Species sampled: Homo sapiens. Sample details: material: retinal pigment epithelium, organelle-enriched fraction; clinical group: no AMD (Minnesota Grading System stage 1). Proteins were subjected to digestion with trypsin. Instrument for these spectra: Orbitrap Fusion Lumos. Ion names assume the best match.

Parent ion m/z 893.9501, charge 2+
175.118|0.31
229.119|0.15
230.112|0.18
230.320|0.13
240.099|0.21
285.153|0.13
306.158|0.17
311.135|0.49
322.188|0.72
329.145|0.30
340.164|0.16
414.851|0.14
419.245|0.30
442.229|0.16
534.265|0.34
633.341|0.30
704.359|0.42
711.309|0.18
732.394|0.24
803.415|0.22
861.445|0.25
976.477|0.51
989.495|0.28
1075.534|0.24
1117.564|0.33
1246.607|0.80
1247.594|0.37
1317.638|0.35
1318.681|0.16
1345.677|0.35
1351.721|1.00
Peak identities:
m/z 175.118: y1
m/z 704.359: y6
m/z 803.415: y7
m/z 989.495: y8
m/z 1117.564: y9
m/z 1246.607: y10
m/z 1345.677: y11
m/z 329.145: b3
m/z 442.229: b4
m/z 311.135: b3-H2O
Proposed peptide: EAQLVEQWVGLTEER
ID confidence: very high
Mods: none; Precursor mass error: -2.3 ppm; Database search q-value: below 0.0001; Neutral mass: 1785.886 Da; Order not fixed by the main ion series: E1-Q3, G10-E14